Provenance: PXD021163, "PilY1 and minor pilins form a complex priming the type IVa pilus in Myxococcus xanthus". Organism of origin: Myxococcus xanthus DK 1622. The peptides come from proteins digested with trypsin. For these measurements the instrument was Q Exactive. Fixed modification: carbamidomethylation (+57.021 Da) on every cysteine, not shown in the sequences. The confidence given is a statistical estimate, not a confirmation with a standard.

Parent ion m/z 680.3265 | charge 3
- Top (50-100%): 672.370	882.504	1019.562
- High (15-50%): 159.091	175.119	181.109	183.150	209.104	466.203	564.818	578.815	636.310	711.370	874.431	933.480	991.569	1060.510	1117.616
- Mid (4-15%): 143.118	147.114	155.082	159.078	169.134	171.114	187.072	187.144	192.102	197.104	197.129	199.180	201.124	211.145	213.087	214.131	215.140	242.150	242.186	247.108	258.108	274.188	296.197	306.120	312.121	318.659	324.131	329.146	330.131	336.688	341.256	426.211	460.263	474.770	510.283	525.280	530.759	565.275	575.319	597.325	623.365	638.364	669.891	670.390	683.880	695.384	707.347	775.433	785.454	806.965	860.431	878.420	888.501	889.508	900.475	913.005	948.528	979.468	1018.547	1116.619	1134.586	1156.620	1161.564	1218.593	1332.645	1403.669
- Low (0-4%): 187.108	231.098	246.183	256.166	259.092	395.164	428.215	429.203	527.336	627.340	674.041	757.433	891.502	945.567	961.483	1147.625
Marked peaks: 175.119 [y_1+ +R], 274.188 [y_2+ +V], 460.263 [y_3+ +W], 597.325 [y_4+ +H], 711.370 [y_5+ +N], 874.431 [y_6+ +Y], 1060.510 [y_7+ +W], 530.759 [y_7++], 1161.564 [y_8+ +T], 1218.593 [y_9+ +G], 1332.645 [y_10+ +N], 1403.669 [y_11+ +A], 209.104 [b_2+ +HA], 324.131 [b_3+ +D], 395.164 [b_4+ +A], 466.203 [b_5+ +A], 565.275 [b_6+ +V], 636.310 [b_7+ +A], 318.659 [b_7++], 707.347 [b_8+ +A], 878.420 [b_10+ +NG], 979.468 [b_11+ +T], 429.203 [y_6-NH3++], 306.120 [b_3-H2O+], 181.109 [a_2+], 242.150 [internal-AAV], 258.108 [internal-ADA], 329.146 [internal-ADAA], 159.091 [imm W]
Rank 1: HADAAVAANGTWYNHWVR (confidence 99%)
Modifications: none
Precursor error: +0.9 ppm
Bond coverage: 16 of 17
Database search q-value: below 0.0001
Likely also present: GRPDVIGPVGAHPLPASLER/3 at m/z 680.05, with 214.131 [b_2+], 426.211 [b_4+], 525.280 [b_5+], 575.319 [y_5+], 638.364 [b_6+], 672.370 [y_6+], 695.384 [b_7+], 785.454 [y_7+], 882.504 [y_8+], 891.502 [b_9+], 948.528 [b_10+], 1019.562 [b_11+], 1147.625 [y_11+], 1156.620 [b_12+]